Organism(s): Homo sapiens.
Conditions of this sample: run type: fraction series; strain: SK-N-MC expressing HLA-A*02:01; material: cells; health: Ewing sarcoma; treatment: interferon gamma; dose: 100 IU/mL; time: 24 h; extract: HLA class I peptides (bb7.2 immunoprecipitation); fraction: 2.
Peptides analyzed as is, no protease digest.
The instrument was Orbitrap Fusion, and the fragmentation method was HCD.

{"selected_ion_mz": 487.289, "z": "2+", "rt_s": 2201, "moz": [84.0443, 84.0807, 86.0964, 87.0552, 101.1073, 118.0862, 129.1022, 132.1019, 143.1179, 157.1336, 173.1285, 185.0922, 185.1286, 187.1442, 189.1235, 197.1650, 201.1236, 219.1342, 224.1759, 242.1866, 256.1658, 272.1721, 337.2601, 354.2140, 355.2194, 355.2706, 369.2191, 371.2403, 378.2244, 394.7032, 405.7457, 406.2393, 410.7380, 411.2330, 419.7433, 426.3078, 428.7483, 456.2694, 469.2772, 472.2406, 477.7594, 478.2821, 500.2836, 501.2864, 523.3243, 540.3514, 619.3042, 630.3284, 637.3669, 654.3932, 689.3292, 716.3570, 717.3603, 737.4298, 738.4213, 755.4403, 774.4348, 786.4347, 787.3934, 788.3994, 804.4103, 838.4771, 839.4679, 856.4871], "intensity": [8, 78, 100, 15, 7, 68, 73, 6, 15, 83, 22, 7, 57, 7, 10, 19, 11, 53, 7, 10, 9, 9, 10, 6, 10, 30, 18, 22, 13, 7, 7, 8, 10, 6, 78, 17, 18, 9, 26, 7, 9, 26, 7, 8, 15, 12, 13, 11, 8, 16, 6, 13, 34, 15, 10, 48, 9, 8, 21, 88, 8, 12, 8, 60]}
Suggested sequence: KLIANNTTV - 0.95
Mods: none
Theoretical neutral mass: 972.5604 Da
Matched intensity: 54%
Bonds covered: 7 of 8
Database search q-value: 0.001
Protein: Actin-like protein 6A (ACTL6A, O96019)
Neutral mass: 972.563 Da
Fragment assignments: immonium K-NH3 84.0807, immonium L/I 86.0964, immonium N 87.0552, a1 101.1073, y1 118.0862, y2-H2O 201.1236, y2 219.1342, b2-H2O 224.1759, b2 242.1866, b3-H2O 337.2601, b3 355.2706, b7-H2O++ 369.2191, b7++ 378.2244, b8-H2O++ 419.7433, b4 426.3078, b8++ 428.7483, precursor-H2O++ 478.2821, b5-NH3 523.3243, b5 540.3514, y6 619.3042, b6-NH3 637.3669, b6 654.3932, b7-H2O 737.4298, b7-NH3 738.4213, b7 755.4403, b8-H2O 838.4771, b8-NH3 839.4679, b8 856.4871
Likely interfering peptide: ALASEEPRV (2+), giving b2 185.1286, b3 256.1658, y3 371.2403, b5 472.2406, y4 500.2836, y6 716.3570, y7 787.3934